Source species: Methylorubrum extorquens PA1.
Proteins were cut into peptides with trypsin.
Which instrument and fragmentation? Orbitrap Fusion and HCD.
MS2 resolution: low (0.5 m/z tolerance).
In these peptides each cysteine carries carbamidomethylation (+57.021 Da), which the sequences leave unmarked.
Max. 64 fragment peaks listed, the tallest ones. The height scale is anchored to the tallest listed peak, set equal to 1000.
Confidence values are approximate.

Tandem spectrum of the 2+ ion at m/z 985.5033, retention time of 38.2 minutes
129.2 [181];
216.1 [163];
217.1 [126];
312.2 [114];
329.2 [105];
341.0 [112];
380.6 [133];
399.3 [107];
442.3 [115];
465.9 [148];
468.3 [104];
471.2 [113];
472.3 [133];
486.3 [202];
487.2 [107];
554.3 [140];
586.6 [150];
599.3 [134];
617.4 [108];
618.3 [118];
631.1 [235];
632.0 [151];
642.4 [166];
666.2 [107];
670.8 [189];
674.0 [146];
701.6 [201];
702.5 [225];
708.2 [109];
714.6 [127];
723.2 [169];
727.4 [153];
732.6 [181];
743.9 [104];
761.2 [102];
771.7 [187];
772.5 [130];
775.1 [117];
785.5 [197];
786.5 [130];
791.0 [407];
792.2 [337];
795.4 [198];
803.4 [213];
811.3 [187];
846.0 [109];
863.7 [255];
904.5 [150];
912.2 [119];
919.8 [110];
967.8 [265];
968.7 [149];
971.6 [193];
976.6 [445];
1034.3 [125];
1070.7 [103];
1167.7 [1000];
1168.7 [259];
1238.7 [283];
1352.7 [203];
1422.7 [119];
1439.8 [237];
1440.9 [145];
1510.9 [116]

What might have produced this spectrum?
MLNTASNAPVAEERPLEK
Confidence: confident, 99%

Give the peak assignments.
- 129.2: y1-H2O+
- 442.3: b4-H2O+
- 486.3: y4+
- 618.3: b6+
- 642.4: y5+
- 785.5: b8-H2O+
- 786.5: b8-H2O+ isotope
- 803.4: b8+
- 863.7: y16++
- 971.6: y8+
- 976.6: precursor-H2O++
- 1167.7: y10+
- 1168.7: y10+ isotope
- 1238.7: y11+
- 1352.7: y12+
- 1422.7: y13-NH3+
- 1439.8: y13+
- 1440.9: y13+ isotope
- 1510.9: y14+